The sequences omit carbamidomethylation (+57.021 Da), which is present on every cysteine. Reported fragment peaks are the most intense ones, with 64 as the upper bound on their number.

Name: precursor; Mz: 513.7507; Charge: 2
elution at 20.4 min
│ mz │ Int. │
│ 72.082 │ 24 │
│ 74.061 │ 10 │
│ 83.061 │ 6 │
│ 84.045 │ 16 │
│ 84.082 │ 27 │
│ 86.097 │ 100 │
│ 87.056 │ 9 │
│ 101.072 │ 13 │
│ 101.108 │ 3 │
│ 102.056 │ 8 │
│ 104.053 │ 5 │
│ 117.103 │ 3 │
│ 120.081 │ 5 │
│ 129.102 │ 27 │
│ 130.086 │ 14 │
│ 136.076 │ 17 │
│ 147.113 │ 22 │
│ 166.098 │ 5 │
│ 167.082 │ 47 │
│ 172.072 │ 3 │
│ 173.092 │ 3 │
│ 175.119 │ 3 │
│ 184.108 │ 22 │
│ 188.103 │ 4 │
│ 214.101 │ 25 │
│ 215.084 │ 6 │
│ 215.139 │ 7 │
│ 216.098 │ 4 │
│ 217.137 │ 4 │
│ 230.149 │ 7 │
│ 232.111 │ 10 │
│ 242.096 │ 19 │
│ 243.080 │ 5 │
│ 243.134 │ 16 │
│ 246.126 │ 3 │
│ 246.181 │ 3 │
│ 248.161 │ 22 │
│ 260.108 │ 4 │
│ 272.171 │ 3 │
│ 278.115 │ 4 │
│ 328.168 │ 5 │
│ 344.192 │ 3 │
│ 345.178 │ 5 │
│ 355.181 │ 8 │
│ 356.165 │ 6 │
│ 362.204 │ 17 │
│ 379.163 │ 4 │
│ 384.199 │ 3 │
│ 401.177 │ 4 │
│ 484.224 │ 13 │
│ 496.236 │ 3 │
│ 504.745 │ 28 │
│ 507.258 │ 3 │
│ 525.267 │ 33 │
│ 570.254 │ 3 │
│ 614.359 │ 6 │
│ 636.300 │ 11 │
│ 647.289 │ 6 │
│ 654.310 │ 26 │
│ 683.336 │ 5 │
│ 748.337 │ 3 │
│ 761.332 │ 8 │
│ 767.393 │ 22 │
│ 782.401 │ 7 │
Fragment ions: 147.113 -> y1 +K | 248.161 -> y2 +T | 362.204 -> y3 +N | 525.267 -> y4 +Y | 654.310 -> y5 +E | 767.393 -> y6 +L | 384.199 -> y6²⁺ | 260.108 -> b2 +QM | 129.102 -> y1-H2O | 130.086 -> y1-NH3 | 230.149 -> y2-H2O | 344.192 -> y3-H2O | 345.178 -> y3-NH3 | 507.258 -> y4-H2O | 636.300 -> y5-H2O | 242.096 -> b2-H2O | 243.080 -> b2-NH3 | 355.181 -> b3-H2O | 356.165 -> b3-NH3 | 484.224 -> b4-H2O | 647.289 -> b5-H2O | 761.332 -> b6-H2O | 101.072 -> a1 | 232.111 -> a2 | 504.745 -> p-H2O²⁺ | 188.103 -> NT-CO internal | 215.139 -> LE-CO internal | 216.098 -> NT internal | 243.134 -> LE internal | 278.115 -> YN internal | 379.163 -> YNT internal | 74.061 -> immonium T | 84.045 -> immonium E-H2O | 84.082 -> immonium K-NH3 | 86.097 -> immonium L/I | 87.056 -> immonium N | 101.108 -> immonium K | 102.056 -> immonium E | 104.053 -> immonium M | 136.076 -> immonium Y
Call: QMLEYNTK, confident
Modifications: none | Chemical formula: C44H71N11O15S | Calculated mass: 1025.4852 Da | Precursor error: +1.6 ppm | Matched intensity: 74% | Bonds covered: 6 of 7 | Observed mass: 1025.487 Da | Order not shown by the fragments: Q1-M2

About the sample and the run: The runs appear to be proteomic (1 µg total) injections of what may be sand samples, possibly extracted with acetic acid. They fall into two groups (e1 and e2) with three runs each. Protease: trypsin. Ions fragmented via HCD.